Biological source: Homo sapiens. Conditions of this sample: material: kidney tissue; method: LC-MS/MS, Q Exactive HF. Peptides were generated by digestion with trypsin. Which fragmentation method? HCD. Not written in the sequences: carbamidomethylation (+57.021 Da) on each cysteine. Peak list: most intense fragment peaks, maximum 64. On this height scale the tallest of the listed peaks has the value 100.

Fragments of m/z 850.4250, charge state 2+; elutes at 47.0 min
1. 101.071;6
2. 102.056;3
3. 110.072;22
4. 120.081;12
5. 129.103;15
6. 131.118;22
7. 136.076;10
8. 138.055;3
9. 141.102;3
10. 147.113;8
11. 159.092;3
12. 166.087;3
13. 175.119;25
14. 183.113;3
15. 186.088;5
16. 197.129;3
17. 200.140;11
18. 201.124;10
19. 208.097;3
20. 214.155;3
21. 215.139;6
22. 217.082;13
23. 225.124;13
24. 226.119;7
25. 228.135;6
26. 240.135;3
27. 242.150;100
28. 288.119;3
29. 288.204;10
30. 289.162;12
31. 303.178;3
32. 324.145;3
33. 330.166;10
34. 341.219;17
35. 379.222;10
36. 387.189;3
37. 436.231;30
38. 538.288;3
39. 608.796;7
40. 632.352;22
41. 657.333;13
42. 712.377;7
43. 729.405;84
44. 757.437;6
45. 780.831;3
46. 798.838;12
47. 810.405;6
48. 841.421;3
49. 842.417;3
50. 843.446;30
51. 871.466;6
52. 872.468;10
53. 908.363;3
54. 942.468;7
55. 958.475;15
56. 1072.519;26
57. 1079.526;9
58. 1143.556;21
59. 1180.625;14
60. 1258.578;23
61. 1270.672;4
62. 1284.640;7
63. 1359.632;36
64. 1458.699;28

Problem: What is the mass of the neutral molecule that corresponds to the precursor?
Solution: M = (m/z − 1.00728) × 2 = 1698.835 Da.

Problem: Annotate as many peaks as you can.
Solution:
175.119	y1 +R
289.162	y2 +N
436.231	y3 +F
632.352	y5 +PV
729.405	y6 +P
843.446	y7 +N
958.475	y8 +D
1072.519	y9 +N
1143.556	y10 +A
1258.578	y11 +D
1359.632	y12 +T
1458.699	y13 +V
242.150	b2 +IQ
341.219	b3 +V
712.377	y6-NH3
225.124	b2-NH3
214.155	a2
841.421	p-H2O++
183.113	internal VT-H2O
186.088	internal AN
197.129	internal PV
200.140	internal QV-CO
201.124	internal VT
217.082	internal TD
228.135	internal QV
288.119	internal TDA
387.189	internal VTDA
101.071	imm Q
120.081	imm F

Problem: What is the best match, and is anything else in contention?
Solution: IQVTDANDNPPVFNR, 99%

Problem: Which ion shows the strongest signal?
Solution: m/z 242.150 is assigned as b2, that is, the first 2 residues (IQ), charge 1+.

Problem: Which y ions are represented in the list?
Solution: y1, y2, y3, y5, y6, y7, y8, y9, y10, y11, y12 and y13.

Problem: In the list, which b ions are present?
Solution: b2 and b3.

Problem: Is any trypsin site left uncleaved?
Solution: None present.